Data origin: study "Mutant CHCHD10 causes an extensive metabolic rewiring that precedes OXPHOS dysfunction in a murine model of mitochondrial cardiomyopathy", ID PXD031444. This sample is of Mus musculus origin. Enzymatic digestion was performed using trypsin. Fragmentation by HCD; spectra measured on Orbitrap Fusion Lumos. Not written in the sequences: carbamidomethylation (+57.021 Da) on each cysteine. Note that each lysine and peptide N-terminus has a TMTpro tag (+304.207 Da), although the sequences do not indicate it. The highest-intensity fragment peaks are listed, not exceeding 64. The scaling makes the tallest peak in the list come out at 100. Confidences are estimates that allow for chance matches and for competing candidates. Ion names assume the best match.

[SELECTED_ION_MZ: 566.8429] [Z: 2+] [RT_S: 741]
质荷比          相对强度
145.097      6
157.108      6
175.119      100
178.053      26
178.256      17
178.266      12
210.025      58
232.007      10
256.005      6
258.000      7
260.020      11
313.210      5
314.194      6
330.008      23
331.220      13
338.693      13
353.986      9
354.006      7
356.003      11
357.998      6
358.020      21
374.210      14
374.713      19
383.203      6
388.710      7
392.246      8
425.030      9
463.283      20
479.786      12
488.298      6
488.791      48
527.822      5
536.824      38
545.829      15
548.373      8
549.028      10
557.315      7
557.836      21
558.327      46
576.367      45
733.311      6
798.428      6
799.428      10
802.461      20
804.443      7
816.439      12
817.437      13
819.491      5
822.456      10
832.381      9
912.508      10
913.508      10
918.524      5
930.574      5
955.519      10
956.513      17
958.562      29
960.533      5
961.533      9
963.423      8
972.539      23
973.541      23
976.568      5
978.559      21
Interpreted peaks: y1 +R at 175.119, y2 +R at 331.220, y4 +PE at 557.315, b1 +S at 392.246, b2 +A at 463.283, b3 +I at 576.367, b5 +PE at 802.461, b6 +R at 958.562, b6^2+ at 479.786, y1-18 at 157.108, y2-18 at 313.210, y2-17 at 314.194, a3 at 548.373, a6 at 930.574, p-18^2+ at 557.836, p-17^2+ at 558.327, internal PER at 383.203
Peptide call: SAIPERR [fair]